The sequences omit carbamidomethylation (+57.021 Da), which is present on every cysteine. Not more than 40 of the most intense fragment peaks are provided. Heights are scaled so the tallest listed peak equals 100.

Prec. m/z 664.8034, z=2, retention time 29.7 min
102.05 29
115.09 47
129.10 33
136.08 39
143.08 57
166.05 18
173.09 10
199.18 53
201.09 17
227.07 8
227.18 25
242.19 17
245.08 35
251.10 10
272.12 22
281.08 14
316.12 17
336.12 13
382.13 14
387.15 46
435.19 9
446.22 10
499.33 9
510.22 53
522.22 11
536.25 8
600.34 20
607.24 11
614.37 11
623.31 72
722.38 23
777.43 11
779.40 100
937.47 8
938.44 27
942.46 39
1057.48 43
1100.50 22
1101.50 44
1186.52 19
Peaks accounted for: 166.05 [y1 +M(+15.99)]; 281.08 [y2 +D]; 382.13 [y3 +T]; 510.22 [y4 +K]; 623.31 [y5 +I]; 722.38 [y6 +V]; 779.40 [y7 +G]; 942.46 [y8 +Y]; 1057.48 [y9 +D]; 1186.52 [y10 +E]; 143.08 [b2 +AA]; 272.12 [b3 +E]; 387.15 [b4 +D]; 607.24 [b6 +YG]; 446.22 [y4-CH4SO]; 115.09 [a2]; 173.09 [int AE-CO]; 201.09 [int AE]; 227.07 [int ED-H2O]; 242.19 [int IK]; 245.08 [int ED]; 316.12 [int AED]; 102.05 [immonium E]; 136.08 [immonium Y]
Best match: AAEDYGVIKTDM(+15.99) (confident, 99%)
Mods: oxidation on M12; Monoisotopic mass: 1327.5966 Da; Mass error: -3.3 ppm; Cleavages seen: 10 of 11; Source protein: Transgelin (TAGLN, Q01995); Organism: Homo sapiens; Neutral mass: 1327.592 Da

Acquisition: Sample organism: Homo sapiens. Fragmentation type: HCD.